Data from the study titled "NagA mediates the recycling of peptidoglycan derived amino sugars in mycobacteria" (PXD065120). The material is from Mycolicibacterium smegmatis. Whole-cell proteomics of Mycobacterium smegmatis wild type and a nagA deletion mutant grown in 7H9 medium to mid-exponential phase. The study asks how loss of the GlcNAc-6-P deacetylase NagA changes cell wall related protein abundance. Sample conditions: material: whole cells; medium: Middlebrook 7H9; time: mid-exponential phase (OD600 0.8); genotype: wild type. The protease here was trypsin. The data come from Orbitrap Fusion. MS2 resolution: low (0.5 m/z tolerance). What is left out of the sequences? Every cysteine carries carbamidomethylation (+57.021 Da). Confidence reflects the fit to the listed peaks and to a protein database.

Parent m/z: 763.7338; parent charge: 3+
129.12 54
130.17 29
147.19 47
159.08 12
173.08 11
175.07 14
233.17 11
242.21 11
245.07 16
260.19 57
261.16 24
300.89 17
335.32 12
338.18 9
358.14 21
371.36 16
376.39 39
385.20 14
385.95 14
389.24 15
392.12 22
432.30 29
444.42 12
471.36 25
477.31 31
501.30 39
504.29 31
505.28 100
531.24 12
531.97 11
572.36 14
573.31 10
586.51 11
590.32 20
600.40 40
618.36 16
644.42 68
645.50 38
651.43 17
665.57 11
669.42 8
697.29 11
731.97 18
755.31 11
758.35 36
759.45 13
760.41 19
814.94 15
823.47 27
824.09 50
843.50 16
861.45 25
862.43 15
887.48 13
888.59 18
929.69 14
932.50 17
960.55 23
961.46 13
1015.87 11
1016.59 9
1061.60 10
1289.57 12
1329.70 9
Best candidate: RGSTVVCTVTGNGLKDPDTALK
How sure: 99%
Calculated monoisotopic mass: 2288.1794 Da | Mass error: +0.1 ppm | Cleavages seen: 14 of 21 | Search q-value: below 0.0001 | Protein match: Threonine synthase (thrC, A0R220) | Organism: Mycolicibacterium smegmatis | Residues the ladder does not order: R1-V5, N12-G13, P17-D18, T19-A20
Annotation: 129.12 [a1 or y1-H2O], 147.19 [y1], 242.21 [y2-H2O], 260.19 [y2], 300.89 [b6++], 385.20 [b4-NH3], 432.30 [y4], 477.31 [y14+++], 501.30 [b5], 531.24 [b10++], 572.36 [a6], 586.51 [y11++], 600.40 [b6], 644.42 [y6], 665.57 [y13++], 759.45 [y7], 760.41 [b7], 823.47 [b16++], 843.50 [b8-H2O], 861.45 [b8], 862.43 [b8 isotope], 887.48 [y8], 929.69 [b18++], 932.50 [a9], 960.55 [b9], 961.46 [b9 isotope], 1015.87 [b20++], 1061.60 [b10], 1289.57 [b13], 1329.70 [y13]